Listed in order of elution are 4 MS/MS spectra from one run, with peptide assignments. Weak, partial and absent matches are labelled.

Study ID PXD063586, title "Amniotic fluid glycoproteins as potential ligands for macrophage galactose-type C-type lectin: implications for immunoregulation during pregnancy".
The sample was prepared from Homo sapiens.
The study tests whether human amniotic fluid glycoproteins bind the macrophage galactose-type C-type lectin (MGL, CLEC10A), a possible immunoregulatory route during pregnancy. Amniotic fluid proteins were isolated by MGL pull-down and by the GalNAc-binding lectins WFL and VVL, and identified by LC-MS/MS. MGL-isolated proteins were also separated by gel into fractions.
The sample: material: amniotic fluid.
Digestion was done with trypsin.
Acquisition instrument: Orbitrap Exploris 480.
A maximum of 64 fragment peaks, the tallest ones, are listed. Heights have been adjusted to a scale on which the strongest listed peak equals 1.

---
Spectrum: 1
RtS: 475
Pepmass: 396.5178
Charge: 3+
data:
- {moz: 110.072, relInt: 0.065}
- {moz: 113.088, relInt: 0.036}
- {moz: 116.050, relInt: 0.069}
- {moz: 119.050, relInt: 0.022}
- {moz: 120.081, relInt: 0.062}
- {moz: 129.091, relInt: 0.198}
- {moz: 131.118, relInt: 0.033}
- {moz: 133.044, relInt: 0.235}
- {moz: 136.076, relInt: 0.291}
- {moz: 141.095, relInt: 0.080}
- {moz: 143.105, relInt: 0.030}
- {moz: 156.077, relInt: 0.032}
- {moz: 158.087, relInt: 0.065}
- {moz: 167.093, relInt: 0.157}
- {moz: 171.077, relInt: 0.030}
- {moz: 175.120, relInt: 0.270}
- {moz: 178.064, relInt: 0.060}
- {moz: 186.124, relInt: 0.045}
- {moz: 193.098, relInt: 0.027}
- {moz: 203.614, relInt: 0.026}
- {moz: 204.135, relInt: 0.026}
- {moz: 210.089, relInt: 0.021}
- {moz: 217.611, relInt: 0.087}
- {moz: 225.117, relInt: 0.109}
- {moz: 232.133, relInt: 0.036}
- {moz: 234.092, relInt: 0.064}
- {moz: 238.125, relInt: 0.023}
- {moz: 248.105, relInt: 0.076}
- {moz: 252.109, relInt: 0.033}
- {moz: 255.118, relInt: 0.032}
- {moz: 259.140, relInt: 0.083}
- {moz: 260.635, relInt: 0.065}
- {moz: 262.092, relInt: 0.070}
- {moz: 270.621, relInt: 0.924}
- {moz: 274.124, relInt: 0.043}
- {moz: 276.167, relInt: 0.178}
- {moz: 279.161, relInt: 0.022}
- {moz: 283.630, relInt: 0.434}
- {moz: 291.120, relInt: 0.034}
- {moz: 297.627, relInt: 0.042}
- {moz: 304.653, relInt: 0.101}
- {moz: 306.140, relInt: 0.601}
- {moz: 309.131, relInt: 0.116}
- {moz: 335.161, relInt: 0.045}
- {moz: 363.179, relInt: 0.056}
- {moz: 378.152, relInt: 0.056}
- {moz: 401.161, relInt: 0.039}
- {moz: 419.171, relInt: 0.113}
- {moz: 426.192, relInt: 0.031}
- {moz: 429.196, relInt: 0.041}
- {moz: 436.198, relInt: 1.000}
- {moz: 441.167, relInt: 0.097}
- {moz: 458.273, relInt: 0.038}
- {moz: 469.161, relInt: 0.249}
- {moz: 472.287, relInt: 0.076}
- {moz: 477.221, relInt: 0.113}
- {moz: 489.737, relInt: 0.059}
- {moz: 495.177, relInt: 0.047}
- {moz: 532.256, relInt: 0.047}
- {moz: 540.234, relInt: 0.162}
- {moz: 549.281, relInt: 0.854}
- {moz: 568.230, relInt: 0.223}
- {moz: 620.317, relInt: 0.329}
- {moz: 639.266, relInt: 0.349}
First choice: GGH(+57.02)C(+57.02)VALC(+57.02)TR
Estimated probability: 0.45
Other candidates: (+57.02)-GGHC(+57.02)VALC(+57.02)TR (prob. 0.25); other (prob. 0.30)
Precursor neutral mass: 1186.532 Da
Fragment ions (top candidate): [(110.072, "immonium H"), (133.044, "immonium C(cam)"), (175.120, "y1"), (210.089, "y3-17(2+)"), (252.109, "internal GH(+57.02)"), (259.140, "y2-17"), (274.124, "internal LC(+57.02)"), (276.167, "y2"), (291.120, "b3-18"), (309.131, "b3"), (419.171, "y3-17"), (436.198, "y3"), (441.167, "a4"), (469.161, "b4"), (532.256, "y4-17"), (540.234, "a5"), (549.281, "y4"), (568.230, "b5"), (620.317, "y5"), (639.266, "b6")]

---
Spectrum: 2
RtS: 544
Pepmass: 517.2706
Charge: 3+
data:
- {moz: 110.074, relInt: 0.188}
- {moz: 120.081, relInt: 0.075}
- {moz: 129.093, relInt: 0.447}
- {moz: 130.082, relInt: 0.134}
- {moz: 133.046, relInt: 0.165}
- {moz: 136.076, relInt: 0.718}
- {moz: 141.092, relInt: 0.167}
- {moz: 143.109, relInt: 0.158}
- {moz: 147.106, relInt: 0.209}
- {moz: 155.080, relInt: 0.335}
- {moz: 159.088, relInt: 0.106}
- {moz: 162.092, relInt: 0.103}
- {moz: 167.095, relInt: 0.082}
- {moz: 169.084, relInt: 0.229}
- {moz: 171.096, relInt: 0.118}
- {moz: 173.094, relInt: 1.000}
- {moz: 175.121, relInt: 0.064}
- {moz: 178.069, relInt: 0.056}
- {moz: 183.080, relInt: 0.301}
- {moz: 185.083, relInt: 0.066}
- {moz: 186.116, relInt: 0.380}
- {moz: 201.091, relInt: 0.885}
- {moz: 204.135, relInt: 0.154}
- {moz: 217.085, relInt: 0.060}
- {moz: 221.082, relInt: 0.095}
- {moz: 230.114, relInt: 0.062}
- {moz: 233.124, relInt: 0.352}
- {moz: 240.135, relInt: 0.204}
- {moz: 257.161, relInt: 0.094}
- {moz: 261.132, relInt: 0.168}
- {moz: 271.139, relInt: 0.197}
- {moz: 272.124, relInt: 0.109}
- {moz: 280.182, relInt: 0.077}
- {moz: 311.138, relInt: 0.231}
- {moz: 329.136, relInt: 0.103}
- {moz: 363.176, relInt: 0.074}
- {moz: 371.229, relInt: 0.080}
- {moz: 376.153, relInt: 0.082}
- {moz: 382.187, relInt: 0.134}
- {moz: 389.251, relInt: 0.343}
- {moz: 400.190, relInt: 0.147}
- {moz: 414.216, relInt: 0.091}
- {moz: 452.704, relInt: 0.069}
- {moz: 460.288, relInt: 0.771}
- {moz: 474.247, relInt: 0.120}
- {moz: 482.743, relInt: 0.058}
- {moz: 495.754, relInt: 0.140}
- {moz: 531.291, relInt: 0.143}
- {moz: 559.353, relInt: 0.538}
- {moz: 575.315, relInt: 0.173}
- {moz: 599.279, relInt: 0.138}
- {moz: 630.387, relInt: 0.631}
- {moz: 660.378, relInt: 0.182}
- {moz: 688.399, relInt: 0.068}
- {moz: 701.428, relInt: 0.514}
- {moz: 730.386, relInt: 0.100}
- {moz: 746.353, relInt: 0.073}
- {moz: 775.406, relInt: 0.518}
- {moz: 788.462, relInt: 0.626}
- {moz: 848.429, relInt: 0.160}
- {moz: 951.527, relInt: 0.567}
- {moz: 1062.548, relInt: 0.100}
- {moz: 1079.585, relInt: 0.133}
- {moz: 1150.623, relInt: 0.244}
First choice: AEAQAQYSAAVAK(+57.02)GK
Estimated probability: 0.55
Other candidates: AEAQAQYSAAVAKGK(+57.02) (prob. 0.15); other (prob. 0.30)
Precursor neutral mass: 1548.790 Da
Fragment ions (top candidate): [(136.076, "immonium Y"), (173.094, "a2"), (204.135, "y2"), (230.114, "internal SAA"), (257.161, "internal AK(+57.02)"), (271.139, "internal AQA"), (272.124, "b3"), (280.182, "y5(2+)"), (389.251, "y3"), (460.288, "y4"), (531.291, "y10-18(2+)"), (559.353, "y5"), (599.279, "b6"), (701.428, "y7"), (775.406, "prec(2+)"), (788.462, "y8"), (951.527, "y9"), (1079.585, "y10"), (1150.623, "y11")]

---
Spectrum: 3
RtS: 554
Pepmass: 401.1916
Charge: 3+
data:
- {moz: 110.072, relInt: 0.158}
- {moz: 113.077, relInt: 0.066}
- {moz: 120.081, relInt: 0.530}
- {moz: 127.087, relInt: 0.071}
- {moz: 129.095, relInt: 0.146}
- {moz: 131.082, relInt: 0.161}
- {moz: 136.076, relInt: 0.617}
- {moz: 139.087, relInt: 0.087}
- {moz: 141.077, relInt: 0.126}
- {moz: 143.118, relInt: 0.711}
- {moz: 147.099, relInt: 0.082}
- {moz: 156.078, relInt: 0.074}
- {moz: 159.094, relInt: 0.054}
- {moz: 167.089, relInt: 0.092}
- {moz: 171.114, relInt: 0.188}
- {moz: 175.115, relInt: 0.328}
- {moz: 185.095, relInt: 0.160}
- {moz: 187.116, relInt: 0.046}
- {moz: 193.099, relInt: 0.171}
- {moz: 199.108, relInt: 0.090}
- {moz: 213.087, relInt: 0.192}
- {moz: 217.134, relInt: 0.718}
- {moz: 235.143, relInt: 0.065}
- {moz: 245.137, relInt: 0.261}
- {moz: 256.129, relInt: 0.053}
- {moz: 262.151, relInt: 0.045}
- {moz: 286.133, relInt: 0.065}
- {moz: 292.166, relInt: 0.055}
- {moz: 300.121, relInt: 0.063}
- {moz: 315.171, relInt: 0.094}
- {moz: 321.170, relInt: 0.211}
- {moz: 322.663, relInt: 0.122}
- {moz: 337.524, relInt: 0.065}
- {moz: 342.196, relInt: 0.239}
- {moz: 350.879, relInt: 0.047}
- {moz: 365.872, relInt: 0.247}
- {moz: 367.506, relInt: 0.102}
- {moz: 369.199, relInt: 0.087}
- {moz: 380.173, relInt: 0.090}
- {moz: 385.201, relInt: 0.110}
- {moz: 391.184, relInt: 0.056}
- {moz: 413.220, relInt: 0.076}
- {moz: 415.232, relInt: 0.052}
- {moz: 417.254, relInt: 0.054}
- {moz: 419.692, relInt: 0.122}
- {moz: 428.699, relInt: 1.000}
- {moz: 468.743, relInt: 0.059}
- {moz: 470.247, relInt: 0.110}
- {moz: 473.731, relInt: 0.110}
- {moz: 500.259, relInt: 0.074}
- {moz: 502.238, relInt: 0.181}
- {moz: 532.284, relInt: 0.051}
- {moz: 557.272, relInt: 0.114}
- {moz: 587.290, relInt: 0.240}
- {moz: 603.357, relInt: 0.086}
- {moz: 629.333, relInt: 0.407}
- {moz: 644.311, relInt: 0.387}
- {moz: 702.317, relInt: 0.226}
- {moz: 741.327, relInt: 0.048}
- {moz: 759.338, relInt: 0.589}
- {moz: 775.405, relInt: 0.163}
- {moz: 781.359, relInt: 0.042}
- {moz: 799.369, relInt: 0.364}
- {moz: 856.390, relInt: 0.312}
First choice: unknown
Precursor neutral mass: 1200.553 Da

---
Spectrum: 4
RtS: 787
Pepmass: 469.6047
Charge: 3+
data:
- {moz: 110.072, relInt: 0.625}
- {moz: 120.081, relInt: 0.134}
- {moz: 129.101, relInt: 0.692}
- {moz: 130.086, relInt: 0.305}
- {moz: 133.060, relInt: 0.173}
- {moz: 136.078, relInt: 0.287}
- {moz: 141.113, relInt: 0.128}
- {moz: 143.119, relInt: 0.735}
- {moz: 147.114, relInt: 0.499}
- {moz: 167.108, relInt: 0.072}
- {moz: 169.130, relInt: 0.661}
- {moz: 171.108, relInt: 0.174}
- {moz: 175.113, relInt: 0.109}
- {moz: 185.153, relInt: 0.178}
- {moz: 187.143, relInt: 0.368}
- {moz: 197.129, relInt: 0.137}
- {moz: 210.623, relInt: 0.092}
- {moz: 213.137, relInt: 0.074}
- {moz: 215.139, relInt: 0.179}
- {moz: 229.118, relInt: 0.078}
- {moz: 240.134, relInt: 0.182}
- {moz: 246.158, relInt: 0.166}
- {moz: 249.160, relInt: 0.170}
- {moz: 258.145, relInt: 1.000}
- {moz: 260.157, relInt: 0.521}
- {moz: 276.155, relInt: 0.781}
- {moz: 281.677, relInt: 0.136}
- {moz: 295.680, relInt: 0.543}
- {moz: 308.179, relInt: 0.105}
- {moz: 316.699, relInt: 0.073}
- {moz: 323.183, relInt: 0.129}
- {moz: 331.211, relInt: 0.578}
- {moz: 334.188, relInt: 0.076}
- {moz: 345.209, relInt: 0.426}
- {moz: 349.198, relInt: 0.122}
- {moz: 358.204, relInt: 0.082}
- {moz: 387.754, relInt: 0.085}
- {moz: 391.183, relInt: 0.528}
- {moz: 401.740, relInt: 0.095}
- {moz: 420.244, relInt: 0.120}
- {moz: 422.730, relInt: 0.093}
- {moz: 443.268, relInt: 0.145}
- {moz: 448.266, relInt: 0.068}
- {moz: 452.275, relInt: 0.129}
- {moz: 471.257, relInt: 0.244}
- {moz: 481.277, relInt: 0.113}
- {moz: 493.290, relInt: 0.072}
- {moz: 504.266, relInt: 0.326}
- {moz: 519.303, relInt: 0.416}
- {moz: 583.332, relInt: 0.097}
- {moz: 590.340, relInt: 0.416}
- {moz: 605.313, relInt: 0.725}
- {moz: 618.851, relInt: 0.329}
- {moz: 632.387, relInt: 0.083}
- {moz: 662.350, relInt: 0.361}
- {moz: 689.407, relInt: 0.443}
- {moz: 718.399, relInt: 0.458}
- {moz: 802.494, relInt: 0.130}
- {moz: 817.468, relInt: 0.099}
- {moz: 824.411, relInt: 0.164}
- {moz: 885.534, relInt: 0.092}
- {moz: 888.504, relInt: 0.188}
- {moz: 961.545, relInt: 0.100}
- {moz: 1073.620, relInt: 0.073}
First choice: no confident match
Precursor neutral mass: 1405.792 Da